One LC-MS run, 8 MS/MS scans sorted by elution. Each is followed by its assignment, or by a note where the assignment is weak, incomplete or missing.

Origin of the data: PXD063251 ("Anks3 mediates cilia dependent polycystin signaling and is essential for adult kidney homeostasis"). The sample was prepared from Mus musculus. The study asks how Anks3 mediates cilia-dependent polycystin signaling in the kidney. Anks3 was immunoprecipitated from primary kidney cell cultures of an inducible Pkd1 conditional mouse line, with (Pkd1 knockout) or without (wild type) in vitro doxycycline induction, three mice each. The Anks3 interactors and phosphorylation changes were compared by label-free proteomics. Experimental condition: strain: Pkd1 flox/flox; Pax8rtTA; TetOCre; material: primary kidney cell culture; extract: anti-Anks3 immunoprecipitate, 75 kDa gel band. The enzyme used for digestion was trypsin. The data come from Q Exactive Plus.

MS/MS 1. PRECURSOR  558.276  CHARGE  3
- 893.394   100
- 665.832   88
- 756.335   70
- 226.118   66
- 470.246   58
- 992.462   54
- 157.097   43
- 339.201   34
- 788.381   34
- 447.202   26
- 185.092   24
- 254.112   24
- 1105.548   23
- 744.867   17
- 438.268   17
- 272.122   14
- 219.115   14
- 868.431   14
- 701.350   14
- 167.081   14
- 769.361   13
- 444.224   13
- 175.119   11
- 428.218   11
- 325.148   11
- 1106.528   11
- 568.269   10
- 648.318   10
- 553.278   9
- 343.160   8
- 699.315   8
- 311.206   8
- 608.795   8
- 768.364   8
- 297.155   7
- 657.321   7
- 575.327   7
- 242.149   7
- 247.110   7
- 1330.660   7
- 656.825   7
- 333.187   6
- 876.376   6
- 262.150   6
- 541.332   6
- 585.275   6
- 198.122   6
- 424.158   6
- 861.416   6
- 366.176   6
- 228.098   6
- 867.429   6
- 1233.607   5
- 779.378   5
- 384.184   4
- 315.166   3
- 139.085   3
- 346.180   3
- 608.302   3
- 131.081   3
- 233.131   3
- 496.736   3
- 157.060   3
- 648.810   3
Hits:
- PSSAPQIVHGNDHASR, probability 99%
Fragment ions: y8 = 893.394; y12²⁺ = 665.832; y7 = 756.335; int. PQ = 226.118; y4 = 470.246; y9 = 992.462; a2 = 157.097; int. PQI = 339.201; y15²⁺ = 788.381; y8²⁺ = 447.202; b2 = 185.092; b3-H2O = 254.112; y10 = 1105.548; y14²⁺ = 744.867; int. PQIV = 438.268; b3 = 272.122; y13²⁺ = 701.350; b2-H2O = 167.081; y1 = 175.119; b4-H2O = 325.148; b6 = 568.269; y10²⁺ = 553.278; b4 = 343.160; y6 = 699.315; y11-NH3²⁺ = 608.795; int. APQ = 297.155; y12-NH3²⁺ = 657.321; int. PQIVH = 575.327; int. QI = 242.149; y12 = 1330.660; y12-H2O²⁺ = 656.825; y3 = 333.187; y8-NH3 = 876.376; y2 = 262.150; y5 = 585.275; int. PQ-CO = 198.122; int. HGND = 424.158; y11 = 1233.607; y15-H2O²⁺ = 779.378; int. SAPQ = 384.184; a4 = 315.166; y11-H2O²⁺ = 608.302; y9²⁺ = 496.736

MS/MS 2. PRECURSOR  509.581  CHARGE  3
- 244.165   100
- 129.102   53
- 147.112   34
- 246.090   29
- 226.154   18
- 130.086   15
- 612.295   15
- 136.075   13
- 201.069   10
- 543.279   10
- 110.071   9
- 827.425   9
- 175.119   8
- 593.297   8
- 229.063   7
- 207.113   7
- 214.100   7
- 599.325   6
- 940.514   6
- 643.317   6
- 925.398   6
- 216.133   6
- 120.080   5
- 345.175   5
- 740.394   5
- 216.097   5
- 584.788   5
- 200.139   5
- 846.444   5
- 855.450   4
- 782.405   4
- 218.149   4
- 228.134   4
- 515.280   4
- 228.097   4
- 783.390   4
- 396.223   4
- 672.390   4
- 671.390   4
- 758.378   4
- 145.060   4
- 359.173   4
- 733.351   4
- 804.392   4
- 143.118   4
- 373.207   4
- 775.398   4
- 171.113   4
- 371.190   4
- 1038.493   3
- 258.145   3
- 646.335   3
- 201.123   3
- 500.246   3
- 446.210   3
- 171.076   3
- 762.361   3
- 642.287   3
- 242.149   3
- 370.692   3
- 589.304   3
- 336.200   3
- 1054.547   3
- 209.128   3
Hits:
- MNLSKS[Phospho]PTKTDPK, probability 90%
Fragment ions: y2 = 244.165; y1-H2O = 129.102; y1 = 147.112; b2 = 246.090; y2-H2O = 226.154; y1-NH3 = 130.086; int. PTKTD = 543.279; b11-H3PO4²⁺ = 593.297; b2-NH3 = 229.063; b6-H3PO4 = 643.317; int. SK = 216.133; int. KTD = 345.175; y10²⁺ = 584.788; int. NL-CO = 200.139; y8-H3PO4 = 855.450; int. NL = 228.134; b3 = 359.173; int. LS = 201.123; b4 = 446.210; b11²⁺ = 642.287; b7-H3PO4²⁺ = 370.692

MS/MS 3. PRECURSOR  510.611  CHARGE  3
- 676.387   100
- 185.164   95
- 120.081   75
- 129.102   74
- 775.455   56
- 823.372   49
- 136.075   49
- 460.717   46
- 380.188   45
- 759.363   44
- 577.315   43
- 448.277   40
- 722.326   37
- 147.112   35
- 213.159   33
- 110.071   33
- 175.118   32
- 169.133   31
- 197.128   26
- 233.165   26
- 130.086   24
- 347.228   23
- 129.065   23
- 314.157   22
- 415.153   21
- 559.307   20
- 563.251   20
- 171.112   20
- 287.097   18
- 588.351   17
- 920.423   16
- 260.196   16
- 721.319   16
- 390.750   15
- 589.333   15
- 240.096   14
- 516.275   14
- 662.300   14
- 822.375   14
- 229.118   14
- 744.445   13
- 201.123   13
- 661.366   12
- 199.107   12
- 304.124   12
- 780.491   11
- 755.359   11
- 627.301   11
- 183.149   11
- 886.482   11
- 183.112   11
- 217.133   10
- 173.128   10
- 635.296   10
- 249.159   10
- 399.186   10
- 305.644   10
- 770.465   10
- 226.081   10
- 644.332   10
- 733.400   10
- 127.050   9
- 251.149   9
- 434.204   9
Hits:
- VLN[Deamidated]GNQQVVETSLK, probability 80%
- VLNGN[Deamidated]QQVVETSLK, probability 10%
Too few site-determining ions to place the modification firmly.
Fragment ions (first sequence): y6 = 676.387; a2 = 185.164; y1-H2O = 129.102; y7 = 775.455; y5 = 577.315; y4 = 448.277; y1 = 147.112; b2 = 213.159; y1-NH3 = 130.086; y3 = 347.228; int. N[Deamidated]GNQ = 415.153; y5-H2O = 559.307; int. N[Deamidated]GN = 287.097; y2 = 260.196; b7 = 755.359; b6 = 627.301; y8-NH3 = 886.482

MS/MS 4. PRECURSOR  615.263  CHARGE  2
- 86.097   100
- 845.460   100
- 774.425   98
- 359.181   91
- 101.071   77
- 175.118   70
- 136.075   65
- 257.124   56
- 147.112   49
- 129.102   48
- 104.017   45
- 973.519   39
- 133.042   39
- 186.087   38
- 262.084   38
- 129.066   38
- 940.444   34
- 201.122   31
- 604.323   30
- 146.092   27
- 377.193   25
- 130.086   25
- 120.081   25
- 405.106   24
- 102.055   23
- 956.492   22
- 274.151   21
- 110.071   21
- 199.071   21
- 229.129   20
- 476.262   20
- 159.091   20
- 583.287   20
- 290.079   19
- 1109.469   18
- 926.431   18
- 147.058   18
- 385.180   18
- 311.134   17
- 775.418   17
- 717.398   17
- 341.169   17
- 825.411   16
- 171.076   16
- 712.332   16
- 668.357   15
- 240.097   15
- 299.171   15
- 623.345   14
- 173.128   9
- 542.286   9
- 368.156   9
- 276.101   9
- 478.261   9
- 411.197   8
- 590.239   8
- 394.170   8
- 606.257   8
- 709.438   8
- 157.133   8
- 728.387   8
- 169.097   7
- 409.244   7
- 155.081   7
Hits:
- C[Carbamidomethyl]EDLEC[Propionamide]YVK, probability 75%
Fragment ions: imm(L/I) = 86.097; imm(Y) = 136.075; y1 = 147.112; y1-H2O = 129.102; a1 = 133.042; a2 = 262.084; y7 = 940.444; y1-NH3 = 130.086; b3 = 405.106; imm(E) = 102.055; y4 = 583.287; b2 = 290.079; y6 = 825.411; y5 = 712.332; precursor-H2O²⁺ = 606.257; y3 = 409.244

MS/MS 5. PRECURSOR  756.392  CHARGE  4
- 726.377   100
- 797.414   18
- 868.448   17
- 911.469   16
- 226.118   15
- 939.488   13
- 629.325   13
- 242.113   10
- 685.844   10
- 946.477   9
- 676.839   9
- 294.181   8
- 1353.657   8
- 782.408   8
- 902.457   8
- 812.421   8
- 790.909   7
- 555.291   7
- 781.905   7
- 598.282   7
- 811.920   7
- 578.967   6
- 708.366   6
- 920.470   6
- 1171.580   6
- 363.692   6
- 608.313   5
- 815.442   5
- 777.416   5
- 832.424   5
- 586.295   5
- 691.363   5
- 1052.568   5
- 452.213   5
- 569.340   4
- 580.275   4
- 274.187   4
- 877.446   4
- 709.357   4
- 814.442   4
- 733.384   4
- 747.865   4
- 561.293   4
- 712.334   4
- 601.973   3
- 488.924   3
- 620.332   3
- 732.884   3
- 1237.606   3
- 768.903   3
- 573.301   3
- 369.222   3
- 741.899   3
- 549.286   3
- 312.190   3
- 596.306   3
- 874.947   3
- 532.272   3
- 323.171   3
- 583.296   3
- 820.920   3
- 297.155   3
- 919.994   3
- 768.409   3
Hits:
- QAPQPAVHVQGQEPLTASMLAAAPPQEQK, probability 90%
Fragment ions: y6 = 726.377; y7 = 797.414; y8 = 868.448; b9-NH3 = 911.469; int. PQ = 226.118; y9 = 939.488; y5 = 629.325; b13²⁺ = 685.844; y18-H2O²⁺ = 946.477; b13-H2O²⁺ = 676.839; int. PLT-H2O = 294.181; b13-NH3 = 1353.657; b15-H2O²⁺ M+1 = 782.408; b15²⁺ = 790.909; b15-H2O²⁺ = 781.905; y6-H2O = 708.366; b18²⁺ = 920.470; y6²⁺ = 363.692; b16-H2O²⁺ = 832.424; y10 = 1052.568; int. PPQE = 452.213; int. PPQEQ = 580.275; y6-NH3 = 709.357; int. PLT = 312.190; y4 = 532.272; int. PQP = 323.171; b3 = 297.155

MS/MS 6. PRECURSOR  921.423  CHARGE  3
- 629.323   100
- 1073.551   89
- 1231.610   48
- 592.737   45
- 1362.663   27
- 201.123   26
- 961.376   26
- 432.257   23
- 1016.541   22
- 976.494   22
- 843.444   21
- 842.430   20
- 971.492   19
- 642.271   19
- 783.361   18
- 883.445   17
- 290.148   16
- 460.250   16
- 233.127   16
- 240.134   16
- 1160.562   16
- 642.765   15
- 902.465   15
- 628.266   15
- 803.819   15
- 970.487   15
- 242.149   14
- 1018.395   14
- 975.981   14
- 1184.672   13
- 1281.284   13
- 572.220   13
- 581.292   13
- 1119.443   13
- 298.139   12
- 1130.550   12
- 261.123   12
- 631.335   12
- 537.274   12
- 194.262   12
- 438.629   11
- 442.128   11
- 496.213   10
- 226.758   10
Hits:
- SMDHFDDIGPSVVMASPGMIQN[Deamidated]GLSR, probability 85%
Fragment ions: y10 = 1073.551; y12 = 1231.610; b11-H2O²⁺ = 592.737; y13 = 1362.663; b8 = 961.376; y4 = 432.257; y9 = 976.494; b12-H2O²⁺ = 642.271; y11 = 1160.562; b9 = 1018.395; y10²⁺ = 537.274

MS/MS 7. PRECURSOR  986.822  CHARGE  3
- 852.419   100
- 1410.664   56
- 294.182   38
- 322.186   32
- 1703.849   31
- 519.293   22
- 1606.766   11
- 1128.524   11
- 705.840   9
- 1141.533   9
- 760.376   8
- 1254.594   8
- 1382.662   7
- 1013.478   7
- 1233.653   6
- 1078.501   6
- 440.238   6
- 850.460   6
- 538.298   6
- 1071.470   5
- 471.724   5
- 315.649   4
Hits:
- AEQM[Oxidation]PGQLAAAGLPPVPANSFQLESDFR with an M+1 precursor, probability 60%
- AEQMP[Oxidation]GQLAAAGLPPVPANSFQLESDFR with an M+1 precursor, probability 30%
Too few site-determining ions to place the modification firmly.
Fragment ions (first sequence): y15²⁺ = 852.419; y12 = 1410.664; int. PPV = 294.182; y2 = 322.186; y15 = 1703.849; y14 = 1606.766; y9 = 1128.524; y12²⁺ = 705.840; b12 = 1141.533; b13 = 1254.594; b10 = 1013.478; int. PGQLAA = 538.298

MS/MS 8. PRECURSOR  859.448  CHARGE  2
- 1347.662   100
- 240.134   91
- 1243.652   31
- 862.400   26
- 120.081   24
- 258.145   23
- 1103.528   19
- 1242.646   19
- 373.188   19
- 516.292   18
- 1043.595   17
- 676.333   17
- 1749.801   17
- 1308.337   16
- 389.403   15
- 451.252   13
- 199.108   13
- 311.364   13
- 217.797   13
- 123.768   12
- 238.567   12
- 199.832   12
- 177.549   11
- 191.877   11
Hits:
- GSLLPFQLWC[Carbamidomethyl]PRPF, probability 90%
Fragment ions: y10 = 1347.662; b3-H2O = 240.134; y6 = 862.400; imm(F) = 120.081; b3 = 258.145; int. PFQ = 373.188; y4 = 516.292